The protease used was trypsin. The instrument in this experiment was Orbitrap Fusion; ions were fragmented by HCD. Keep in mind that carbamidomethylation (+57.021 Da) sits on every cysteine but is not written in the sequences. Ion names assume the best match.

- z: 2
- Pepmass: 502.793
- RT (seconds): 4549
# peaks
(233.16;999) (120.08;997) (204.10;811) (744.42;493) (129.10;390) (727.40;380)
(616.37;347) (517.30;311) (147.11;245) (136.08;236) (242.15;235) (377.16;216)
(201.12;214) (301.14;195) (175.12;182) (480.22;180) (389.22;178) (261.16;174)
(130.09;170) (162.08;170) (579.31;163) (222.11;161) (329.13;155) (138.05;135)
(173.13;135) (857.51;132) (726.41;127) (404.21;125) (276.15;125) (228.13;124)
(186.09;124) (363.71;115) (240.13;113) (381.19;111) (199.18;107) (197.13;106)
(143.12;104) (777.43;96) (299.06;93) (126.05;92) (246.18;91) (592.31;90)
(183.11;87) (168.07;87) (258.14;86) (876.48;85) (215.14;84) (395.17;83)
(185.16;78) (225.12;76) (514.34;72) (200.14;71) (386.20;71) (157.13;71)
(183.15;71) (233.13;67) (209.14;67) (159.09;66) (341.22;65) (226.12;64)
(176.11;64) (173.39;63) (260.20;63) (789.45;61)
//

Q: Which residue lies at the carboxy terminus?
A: That is lysine (K).

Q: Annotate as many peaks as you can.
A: 147.11 = y1; 276.15 = y2; 404.21 = y3; 517.30 = y4; 616.37 = y5; 744.42 = y6; 857.51 = y7; 261.16 = b2; 389.22 = b3; 129.10 = y1-H2O; 130.09 = y1-NH3; 258.14 = y2-H2O; 386.20 = y3-H2O; 726.41 = y6-H2O; 727.40 = y6-NH3; 363.71 = y6-H2O(2+); 233.16 = a2; 200.14 = int(QV-CO); 228.13 = int(QV); 242.15 = int(LQ); 341.22 = int(LQV); 120.08 = immonium F

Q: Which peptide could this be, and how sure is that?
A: {"FLQVLQEK": "very strong, 99%"}

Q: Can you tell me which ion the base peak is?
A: The ion observed at m/z 233.16 is a2. It represents the first 2 residues (FL), charge 1+, minus CO.